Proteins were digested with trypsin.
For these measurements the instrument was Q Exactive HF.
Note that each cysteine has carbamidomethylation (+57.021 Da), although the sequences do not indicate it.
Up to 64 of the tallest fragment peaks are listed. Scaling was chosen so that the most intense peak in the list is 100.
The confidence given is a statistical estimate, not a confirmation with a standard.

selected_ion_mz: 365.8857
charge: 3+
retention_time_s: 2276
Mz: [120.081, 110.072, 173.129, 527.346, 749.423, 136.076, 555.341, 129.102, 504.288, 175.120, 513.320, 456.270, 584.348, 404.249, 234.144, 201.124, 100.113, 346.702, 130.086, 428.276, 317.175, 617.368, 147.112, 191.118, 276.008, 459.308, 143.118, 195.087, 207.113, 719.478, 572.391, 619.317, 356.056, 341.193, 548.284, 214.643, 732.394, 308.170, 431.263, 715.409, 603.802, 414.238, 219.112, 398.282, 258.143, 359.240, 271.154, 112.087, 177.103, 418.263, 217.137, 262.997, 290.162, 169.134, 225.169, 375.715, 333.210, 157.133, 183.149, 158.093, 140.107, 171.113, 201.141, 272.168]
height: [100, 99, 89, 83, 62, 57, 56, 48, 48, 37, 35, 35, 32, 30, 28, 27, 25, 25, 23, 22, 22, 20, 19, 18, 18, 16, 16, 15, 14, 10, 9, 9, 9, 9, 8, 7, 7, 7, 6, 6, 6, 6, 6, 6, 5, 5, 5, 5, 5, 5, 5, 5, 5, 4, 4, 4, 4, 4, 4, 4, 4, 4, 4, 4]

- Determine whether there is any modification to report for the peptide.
  No reportable modification.

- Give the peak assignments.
  110.07 = imm. H, 527.35 = a4, 749.42 = b6, 555.34 = b4, 129.10 = y1-18, 456.27 = b3, 404.25 = y4, 234.14 = y2, 346.70 = b5^2, 130.09 = y1-17, 428.28 = a3, 147.11 = y1, 732.39 = b6-17, 308.17 = internal HGL, 258.14 = internal GLS, 271.15 = y5^2, 112.09 = imm. R-17

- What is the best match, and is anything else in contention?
  * RLWVHGLSK (very strong, 99%)

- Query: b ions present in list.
  b3, b4, b5 and b6.

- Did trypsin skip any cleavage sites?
  1; cleavage was missed after R1.

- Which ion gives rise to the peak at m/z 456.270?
  For m/z 456.270, the assignment is b3: the first 3 residues (RLW), charge 1+.